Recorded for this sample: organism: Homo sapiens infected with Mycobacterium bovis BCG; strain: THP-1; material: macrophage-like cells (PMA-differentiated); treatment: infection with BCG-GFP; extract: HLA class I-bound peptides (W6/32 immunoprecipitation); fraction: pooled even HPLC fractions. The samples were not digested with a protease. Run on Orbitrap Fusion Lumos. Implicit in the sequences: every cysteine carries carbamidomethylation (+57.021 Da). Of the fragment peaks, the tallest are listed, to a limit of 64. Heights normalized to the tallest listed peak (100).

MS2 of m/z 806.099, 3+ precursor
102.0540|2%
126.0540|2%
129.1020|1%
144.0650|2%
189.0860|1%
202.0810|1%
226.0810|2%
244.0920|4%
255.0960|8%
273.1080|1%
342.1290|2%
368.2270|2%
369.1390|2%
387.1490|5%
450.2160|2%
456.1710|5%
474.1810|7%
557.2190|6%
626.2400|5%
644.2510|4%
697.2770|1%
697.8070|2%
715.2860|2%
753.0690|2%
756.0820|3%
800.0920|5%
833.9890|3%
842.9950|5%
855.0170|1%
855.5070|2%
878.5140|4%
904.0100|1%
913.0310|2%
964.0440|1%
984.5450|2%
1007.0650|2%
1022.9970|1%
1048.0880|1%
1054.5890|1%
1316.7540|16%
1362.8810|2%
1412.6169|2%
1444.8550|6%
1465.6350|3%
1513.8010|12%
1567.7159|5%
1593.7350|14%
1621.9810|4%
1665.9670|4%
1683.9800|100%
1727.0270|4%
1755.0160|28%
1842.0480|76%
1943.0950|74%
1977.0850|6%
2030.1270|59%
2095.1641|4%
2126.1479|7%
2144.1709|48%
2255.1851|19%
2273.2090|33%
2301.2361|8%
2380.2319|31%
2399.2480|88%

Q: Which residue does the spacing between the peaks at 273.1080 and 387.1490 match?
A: The gap comes to 114.0410. The residue that fits is asparagine (N), residue mass 114.0429.

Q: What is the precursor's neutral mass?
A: Subtract 1.00728 from the m/z and multiply the result by 3: 2415.275 Da.

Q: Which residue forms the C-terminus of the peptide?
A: That is aspartate (D).

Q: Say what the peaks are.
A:
450.2160	y4
1316.7540	y12
1444.8550	y13
1683.9800	y16
1755.0160	y17
1842.0480	y18
1943.0950	y19
2030.1270	y20
2144.1709	y21
2273.2090	y22
144.0650	b1
273.1080	b2
387.1490	b3
474.1810	b4
2095.1641	b20
1048.0880	b20²⁺
1665.9670	y16-H2O
2126.1479	y21-H2O
2255.1851	y22-H2O
255.0960	b2-H2O
369.1390	b3-H2O
456.1710	b4-H2O
557.2190	b5-H2O
644.2510	b6-H2O
715.2860	b7-H2O
800.0920	precursor-H2O³⁺
189.0860	internal-ST
202.0810	internal-NS
226.0810	internal-EN-H2O
244.0920	internal-EN
368.2270	internal-PAAK
102.0540	E immonium

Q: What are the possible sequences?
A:
1) [Acetyl]-TENSTSAPAAKPKRAKASKKSTD | confident

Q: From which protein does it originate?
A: Histone H1.0 (H1-0, P07305, Homo sapiens), residues 2 to 24.

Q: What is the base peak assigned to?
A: At m/z 1683.9800 the ion is y16, which denotes the last 16 residues (PAAKPKRAKASKKSTD), charge 1+.

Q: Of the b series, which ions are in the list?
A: b1, b2, b3, b4 and b20.